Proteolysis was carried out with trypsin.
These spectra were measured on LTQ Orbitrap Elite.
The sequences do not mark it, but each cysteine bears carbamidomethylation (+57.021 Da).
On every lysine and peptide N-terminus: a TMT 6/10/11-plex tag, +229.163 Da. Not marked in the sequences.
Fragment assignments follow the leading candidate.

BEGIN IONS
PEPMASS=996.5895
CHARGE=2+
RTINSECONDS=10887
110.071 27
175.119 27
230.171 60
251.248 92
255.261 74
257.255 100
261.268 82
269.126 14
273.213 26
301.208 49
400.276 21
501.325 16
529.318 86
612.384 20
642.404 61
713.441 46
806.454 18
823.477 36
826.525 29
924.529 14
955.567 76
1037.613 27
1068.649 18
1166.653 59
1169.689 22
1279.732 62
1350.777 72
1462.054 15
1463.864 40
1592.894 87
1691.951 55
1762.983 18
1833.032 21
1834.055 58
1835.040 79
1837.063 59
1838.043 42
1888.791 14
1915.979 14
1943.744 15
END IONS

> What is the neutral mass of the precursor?
M = (m/z − 1.00728) × 2 = 1991.164 Da.

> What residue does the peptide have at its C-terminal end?
Residue: arginine (R).

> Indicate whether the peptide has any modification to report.
No, none.

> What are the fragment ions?
175.119 -> y1, 612.384 -> y6, 823.477 -> y8, 924.529 -> y9, 1037.613 -> y10, 1166.653 -> y11, 1279.732 -> y12, 1350.777 -> y13, 1463.864 -> y14, 1592.894 -> y15, 301.208 -> b1, 400.276 -> b2, 529.318 -> b3, 642.404 -> b4, 713.441 -> b5, 826.525 -> b6, 955.567 -> b7, 1068.649 -> b8, 1169.689 -> b9, 806.454 -> y8-17, 273.213 -> a1, 501.325 -> a3, 269.126 -> int. PNG, 230.171 -> tag ion

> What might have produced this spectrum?
AVELALEITPNGPVALR (confidence 0.99)